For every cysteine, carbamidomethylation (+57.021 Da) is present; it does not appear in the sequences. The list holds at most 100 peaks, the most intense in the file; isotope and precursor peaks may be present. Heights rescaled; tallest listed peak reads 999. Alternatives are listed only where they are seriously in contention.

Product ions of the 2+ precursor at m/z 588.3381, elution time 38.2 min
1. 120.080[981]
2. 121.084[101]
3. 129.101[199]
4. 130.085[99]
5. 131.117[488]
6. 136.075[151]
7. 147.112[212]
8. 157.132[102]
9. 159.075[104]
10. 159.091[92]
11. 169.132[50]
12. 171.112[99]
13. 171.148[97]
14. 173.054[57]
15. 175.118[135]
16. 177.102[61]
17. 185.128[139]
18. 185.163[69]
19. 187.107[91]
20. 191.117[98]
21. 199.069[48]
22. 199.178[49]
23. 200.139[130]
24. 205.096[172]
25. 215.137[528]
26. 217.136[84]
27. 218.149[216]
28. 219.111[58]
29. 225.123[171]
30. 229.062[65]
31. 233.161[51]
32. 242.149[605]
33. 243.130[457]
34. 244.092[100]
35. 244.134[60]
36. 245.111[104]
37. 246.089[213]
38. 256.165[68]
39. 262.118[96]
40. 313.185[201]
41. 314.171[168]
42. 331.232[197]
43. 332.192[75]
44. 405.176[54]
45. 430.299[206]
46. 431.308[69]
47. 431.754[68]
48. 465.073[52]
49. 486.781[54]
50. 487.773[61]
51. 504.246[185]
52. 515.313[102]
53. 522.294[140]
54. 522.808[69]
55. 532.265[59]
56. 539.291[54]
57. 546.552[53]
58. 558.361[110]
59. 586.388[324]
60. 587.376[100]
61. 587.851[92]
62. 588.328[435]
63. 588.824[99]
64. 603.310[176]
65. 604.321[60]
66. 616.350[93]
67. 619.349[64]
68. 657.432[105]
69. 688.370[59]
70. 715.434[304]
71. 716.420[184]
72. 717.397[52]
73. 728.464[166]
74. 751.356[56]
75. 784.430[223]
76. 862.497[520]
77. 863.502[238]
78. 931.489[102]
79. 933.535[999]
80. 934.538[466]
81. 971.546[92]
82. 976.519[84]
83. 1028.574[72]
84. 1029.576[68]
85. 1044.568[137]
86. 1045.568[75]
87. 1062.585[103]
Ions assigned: 120.080 [Imm-F] | 121.084 [Imm-F M+1] | 129.101 [y1-H2O] | 130.085 [y1-NH3] | 147.112 [y1] | 157.132 [internal-IA-CO] | 185.128 [internal-IA] | 191.117 [internal-AF-CO] | 200.139 [y2-H2O] | 218.149 [y2] | 219.111 [internal-AF] | 225.123 [b2-NH3] | 242.149 [b2] | 256.165 [internal-GVV] | 313.185 [b3] | 331.232 [y3] | 405.176 [internal-AFEG] | 430.299 [y4] | 431.754 [y8++] | 522.294 [y10-H2O++] | 586.388 [y6] | 715.434 [y7] | 862.497 [y8] | 863.502 [y8 M+1] | 933.535 [y9] | 934.538 [y9 M+1] | 1028.574 [b10] | 1029.576 [b10 M+1] | 1044.568 [y10-NH3] | 1045.568 [y10-NH3 M+1]
Leading candidate: LQAFEGVVIAK at M+1, tentative or LQ(deam)AFEGVVIAK, tentative

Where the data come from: The digestion used trypsin. Acquisition details: instrument Orbitrap Exploris 480, fragmentation HCD.